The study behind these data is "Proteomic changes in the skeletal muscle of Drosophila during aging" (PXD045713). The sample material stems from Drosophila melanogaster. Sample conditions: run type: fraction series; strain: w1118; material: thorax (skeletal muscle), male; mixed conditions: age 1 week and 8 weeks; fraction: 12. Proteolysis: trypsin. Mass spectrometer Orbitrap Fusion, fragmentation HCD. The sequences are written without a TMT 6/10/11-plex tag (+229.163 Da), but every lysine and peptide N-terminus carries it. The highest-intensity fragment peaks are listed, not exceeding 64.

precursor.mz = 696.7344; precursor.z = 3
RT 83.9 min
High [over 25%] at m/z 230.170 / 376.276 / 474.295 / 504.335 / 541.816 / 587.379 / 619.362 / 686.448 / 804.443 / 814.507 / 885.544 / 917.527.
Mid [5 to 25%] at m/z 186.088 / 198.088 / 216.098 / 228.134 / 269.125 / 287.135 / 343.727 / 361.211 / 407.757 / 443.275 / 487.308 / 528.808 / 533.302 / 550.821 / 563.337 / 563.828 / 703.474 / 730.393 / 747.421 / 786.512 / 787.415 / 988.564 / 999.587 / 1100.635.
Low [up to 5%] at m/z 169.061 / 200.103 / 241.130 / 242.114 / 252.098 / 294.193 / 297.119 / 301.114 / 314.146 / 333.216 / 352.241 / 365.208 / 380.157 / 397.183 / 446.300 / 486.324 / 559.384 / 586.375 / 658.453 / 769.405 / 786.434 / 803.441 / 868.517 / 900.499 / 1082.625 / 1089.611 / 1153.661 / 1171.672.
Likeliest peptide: MILVQANTAIGQDQK
Conf.: firm
Elemental formula: C85[13C]8H160N22[15N]2O27S | Share of listed intensity explained: 84% | Neutral mass: 2087.181 Da | Residues the ladder does not order: none
Marked peaks:
| m/z | ion |
|---|---|
| 186.088 | internal AN |
| 198.088 | internal NT-H2O |
| 200.103 | internal QA |
| 216.098 | internal NT |
| 228.134 | internal VQ |
| 230.170 | intact tag |
| 269.125 | internal ANT-H2O |
| 287.135 | internal ANT |
| 301.114 | internal GQD |
| 314.146 | internal QAN |
| 333.216 | a1 |
| 361.211 | b1 |
| 365.208 | y4-H2O++ |
| 376.276 | y1 |
| 446.300 | a2 |
| 474.295 | b2 |
| 486.324 | y2-H2O |
| 487.308 | y2-NH3 |
| 504.335 | y2 |
| 559.384 | a3 |
| 587.379 | b3 |
| 619.362 | y3 |
| 658.453 | a4 |
| 686.448 | b4 |
| 730.393 | y4-NH3 |
| 747.421 | y4 |
| 786.434 | y5-H2O |
| 786.512 | a5 |
| 787.415 | y5-NH3 |
| 804.443 | y5 |
| 814.507 | b5 |
| 868.517 | b6-NH3 |
| 885.544 | b6 |
| 900.499 | y6-NH3 |
| 917.527 | y6 |
| 988.564 | y7 |
| 999.587 | b7 |
| 1082.625 | b8-H2O |
| 1089.611 | y8 |
| 1100.635 | b8 |
| 1153.661 | b9-H2O |
| 1171.672 | b9 |